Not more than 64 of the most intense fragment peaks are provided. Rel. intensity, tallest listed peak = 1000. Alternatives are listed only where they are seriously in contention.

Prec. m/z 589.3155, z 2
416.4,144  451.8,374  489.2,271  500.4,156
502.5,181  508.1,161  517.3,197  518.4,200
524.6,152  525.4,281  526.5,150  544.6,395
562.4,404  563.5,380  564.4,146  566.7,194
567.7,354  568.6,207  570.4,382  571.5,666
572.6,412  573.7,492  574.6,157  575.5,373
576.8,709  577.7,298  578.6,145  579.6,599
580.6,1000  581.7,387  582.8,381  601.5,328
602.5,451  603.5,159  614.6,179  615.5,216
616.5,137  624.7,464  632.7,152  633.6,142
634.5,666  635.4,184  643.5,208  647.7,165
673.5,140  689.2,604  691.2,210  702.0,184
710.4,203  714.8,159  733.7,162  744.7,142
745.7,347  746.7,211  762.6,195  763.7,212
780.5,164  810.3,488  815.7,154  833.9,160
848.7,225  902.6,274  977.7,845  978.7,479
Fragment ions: 416.4: y4; 563.5: y5 +F; 634.5: y6 +A; 733.7: y7 +V; 848.7: y8 +D; 977.7: y9 +E; 615.5: b6; 762.6: b7 +F; 580.6: parent-H2O²⁺; 564.4: y5 isotope; 635.4: y6 isotope; 978.7: y9 isotope
Possible sequences:
#1 TVEDVAFAVAR (0.99)
Monoisotopic mass: 1176.6139 Da | Mass error: +2.2 ppm | Explained intensity: 24% | Cleavages seen: 6 of 10 | Measured neutral mass: 1176.616 Da | Residues the ladder does not order: T1-V2, A8-R11

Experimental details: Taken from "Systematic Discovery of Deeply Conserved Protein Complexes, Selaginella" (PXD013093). Source species: Selaginella moellendorffii. The sample: run type: fraction series; material: green tissue; extract: native protein extract, size exclusion chromatography; fraction: SEC fraction 06. The digesting enzyme was trypsin. Instrument | Orbitrap Fusion Lumos. Expect fragment mass errors of up to 0.5 m/z.